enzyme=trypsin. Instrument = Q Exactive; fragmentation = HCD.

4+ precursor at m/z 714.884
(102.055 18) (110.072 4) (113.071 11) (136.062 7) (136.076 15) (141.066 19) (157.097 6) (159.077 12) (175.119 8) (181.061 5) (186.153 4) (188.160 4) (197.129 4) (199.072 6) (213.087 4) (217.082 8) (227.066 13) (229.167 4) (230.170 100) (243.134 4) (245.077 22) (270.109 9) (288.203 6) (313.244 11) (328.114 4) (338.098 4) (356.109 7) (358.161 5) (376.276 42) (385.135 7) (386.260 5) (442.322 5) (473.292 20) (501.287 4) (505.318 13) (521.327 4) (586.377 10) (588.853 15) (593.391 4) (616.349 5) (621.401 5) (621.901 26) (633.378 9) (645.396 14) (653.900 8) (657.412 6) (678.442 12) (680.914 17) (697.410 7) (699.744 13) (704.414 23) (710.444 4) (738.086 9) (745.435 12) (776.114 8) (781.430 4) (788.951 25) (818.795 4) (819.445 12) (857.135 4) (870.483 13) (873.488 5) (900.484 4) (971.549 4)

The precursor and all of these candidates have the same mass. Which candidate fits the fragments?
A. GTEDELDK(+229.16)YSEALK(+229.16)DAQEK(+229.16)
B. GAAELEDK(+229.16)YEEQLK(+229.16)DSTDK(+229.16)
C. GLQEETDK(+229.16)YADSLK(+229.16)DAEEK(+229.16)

Answer: A
Tally of matched b and y ions: 16 for A, 1 for B and 2 for C.

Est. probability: 0.99
Peaks accounted for:
| m/z | ion |
|---|---|
| 102.055 | immonium E |
| 136.076 | immonium Y |
| 141.066 | b2-18 |
| 159.077 | b2 |
| 199.072 | int SE-18 |
| 217.082 | int SE |
| 227.066 | int ED-18 |
| 230.170 | intact tag |
| 243.134 | int EL |
| 245.077 | int ED |
| 270.109 | b3-18 |
| 358.161 | int DEL |
| 376.276 | y1 |
| 385.135 | b4-18 |
| 473.292 | int DK(+229.16) |
| 505.318 | y2 |
| 521.327 | int K(+229.16)Y |
| 586.377 | int LDK(+229.16) |
| 588.853 | y6^2 |
| 616.349 | y3-17 |
| 633.378 | y3 |
| 645.396 | y7^2 |
| 657.412 | int ALK(+229.16)D |
| 680.914 | y8^2 |
| 699.744 | y12^3 |
| 704.414 | y4 |
| 738.086 | y13^3 |
| 745.435 | y9^2 |
| 788.951 | y10^2 |
| 818.795 | y15^3 |
| 819.445 | y5 |
| 857.135 | y16^3 |
| 870.483 | y11^2 |